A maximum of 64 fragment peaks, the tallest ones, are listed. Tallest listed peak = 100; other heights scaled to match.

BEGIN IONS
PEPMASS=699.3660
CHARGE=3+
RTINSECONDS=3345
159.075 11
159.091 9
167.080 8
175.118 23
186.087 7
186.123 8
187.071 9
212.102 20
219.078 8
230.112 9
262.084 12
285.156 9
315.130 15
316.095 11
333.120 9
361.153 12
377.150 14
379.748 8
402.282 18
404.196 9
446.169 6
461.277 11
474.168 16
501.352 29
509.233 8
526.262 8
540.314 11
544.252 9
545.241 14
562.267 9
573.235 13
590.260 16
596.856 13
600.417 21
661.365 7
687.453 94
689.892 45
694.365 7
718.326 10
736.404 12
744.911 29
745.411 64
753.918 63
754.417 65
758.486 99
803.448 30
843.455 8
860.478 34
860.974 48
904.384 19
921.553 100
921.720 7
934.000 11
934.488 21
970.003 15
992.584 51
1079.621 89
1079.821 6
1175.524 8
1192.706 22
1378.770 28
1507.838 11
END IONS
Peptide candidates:
#1 ASAM[+15.9949]NVQGELSAYASVVVKR, 0.99
Modified residues: oxidation on M4
Chemical formula: C89H150N26O30S
Monoisotopic mass: 2095.0732 Da
Bonds covered: 17 of 19
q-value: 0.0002
Protein: Myomesin-1 (Myom1, Q62234)
Position in protein: 333-352
Measured neutral mass: 2095.076 Da
Assignments: b2 = 159.075, y1 = 175.118, QG internal = 186.087, GE internal = 187.071, b3-H2O = 212.102, AM[+15.9949] internal = 219.078, b3 = 230.112, M[+15.9949]N internal = 262.084, VQG internal = 285.156, QGE internal = 315.130, AM[+15.9949]N internal = 333.120, M[+15.9949]NV internal = 361.153, b4 = 377.150, y7++ = 379.748, y3 = 402.282, y8++ = 461.277, b5-NH3 = 474.168, y4 = 501.352, b6-CH4SO = 526.262, y10++ = 540.314, a6 = 562.267, b6-NH3 = 573.235, b6 = 590.260, y11++ = 596.856, y5 = 600.417, y12++ = 661.365, y6 = 687.453, y13++ = 689.892, b7 = 718.326, y14-H2O++ = 744.911, y14-NH3++ = 745.411, y14++ = 753.918, y14++ 13C = 754.417, y7 = 758.486, y15++ = 803.448, y16++ = 860.478, y16++ 13C = 860.974, b9 = 904.384, y8 = 921.553, y17++ = 934.000, y9 = 992.584, y10 = 1079.621, b12 = 1175.524, y11 = 1192.706, y13 = 1378.770

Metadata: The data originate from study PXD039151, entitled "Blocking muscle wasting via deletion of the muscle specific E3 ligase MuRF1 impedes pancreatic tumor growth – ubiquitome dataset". Species of origin: Mus musculus. Sample conditions: material: tibialis anterior muscle (pooled); extract: diGly (K-ε-GG) ubiquitin remnant peptide enrichment. Enzyme used for proteolysis: trypsin. These are HCD spectra acquired on Orbitrap Fusion Lumos.